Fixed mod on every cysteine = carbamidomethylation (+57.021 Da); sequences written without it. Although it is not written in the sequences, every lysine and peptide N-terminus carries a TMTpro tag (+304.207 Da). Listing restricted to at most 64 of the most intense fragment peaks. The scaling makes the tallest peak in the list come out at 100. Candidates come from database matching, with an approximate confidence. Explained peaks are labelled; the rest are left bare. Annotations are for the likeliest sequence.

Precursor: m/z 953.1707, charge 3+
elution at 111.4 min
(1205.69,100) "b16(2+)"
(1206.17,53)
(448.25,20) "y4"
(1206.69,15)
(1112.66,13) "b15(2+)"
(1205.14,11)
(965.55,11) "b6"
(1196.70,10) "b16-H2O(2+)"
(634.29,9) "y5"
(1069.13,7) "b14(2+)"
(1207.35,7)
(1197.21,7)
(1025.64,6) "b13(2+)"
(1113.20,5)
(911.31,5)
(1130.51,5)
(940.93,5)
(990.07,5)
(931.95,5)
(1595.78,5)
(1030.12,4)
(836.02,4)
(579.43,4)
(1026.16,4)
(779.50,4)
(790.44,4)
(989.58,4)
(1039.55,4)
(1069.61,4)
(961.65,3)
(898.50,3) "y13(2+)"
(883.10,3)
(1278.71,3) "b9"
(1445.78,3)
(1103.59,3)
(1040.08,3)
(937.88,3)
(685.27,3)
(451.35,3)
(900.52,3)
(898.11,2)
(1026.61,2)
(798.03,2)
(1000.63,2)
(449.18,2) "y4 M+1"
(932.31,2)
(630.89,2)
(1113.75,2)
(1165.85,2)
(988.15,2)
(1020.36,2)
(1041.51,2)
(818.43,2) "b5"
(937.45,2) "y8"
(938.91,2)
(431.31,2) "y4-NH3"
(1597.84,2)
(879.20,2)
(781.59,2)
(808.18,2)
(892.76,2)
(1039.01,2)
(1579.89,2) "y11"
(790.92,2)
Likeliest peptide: SPIDTFPTDPIKESSWPQGF 99%
PTMs: only the fixed ones
Theoretical neutral mass: 2856.4831 Da
Measured neutral mass: 2856.490 Da
Order not fixed by the main ion series: S1-T5, T8-D9, P10-K12, P17-F20

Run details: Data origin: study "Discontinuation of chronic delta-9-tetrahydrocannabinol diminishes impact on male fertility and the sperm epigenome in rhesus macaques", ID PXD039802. Sample origin: Macaca mulatta. Conditions of this sample: run type: fraction series; material: seminal fluid; mixed conditions: pre-THC, moderate THC, heavy THC and post-discontinuation samples plus pooled reference. Digestion of the proteins employed trypsin. What were the spectra measured on? Orbitrap Fusion. Fragment m/z values are accurate only to about 0.5.